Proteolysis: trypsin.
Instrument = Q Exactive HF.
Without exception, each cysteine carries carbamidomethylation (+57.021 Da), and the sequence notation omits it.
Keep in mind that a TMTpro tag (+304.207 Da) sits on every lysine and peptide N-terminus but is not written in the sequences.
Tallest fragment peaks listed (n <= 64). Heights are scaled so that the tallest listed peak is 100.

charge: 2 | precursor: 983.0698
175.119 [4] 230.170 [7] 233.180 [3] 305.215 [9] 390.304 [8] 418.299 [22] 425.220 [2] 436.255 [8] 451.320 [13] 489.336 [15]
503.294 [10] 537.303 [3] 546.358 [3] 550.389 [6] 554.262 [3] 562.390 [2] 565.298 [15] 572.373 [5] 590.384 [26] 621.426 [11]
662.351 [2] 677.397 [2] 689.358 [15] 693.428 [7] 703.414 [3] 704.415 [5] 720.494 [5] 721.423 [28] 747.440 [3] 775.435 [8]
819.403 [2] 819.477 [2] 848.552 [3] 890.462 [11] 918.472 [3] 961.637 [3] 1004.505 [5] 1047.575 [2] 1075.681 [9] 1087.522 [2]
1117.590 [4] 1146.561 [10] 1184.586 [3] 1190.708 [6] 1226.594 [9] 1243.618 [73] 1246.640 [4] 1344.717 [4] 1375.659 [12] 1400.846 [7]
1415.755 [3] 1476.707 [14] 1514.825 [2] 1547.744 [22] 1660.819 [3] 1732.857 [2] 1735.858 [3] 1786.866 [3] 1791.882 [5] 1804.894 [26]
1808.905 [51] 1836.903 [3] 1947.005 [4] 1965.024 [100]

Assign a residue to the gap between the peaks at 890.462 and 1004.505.
Delta = 114.043; match: asparagine (N) (residue mass 114.043).

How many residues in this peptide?
The peptide is 12 residues long.

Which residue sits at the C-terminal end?
Lysine, i.e. K.

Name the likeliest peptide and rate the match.
MEPLN[+0.9840]NLQVAVK 99%

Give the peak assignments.
305.215,whole tag
436.255,b1
451.320,y1
537.303,a2
550.389,y2
565.298,b2
621.426,y3
662.351,b3
720.494,y4
747.440,a4
775.435,b4
848.552,y5
890.462,b5
961.637,y6
1004.505,b6
1075.681,y7
1117.590,b7
1190.708,y8
1344.717,b9
1400.846,y10
1415.755,b10
1514.825,b11

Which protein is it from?
AP-1 complex subunit beta-1 (Ap1b1, P52303), residues 809 to 820; number of other genes with the same peptide: 1.

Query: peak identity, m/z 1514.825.
Peak at m/z 1514.825, assigned b11: the first 11 residues (MEPLNNLQVAV), charge 1+.

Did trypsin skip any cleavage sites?
Count: 0.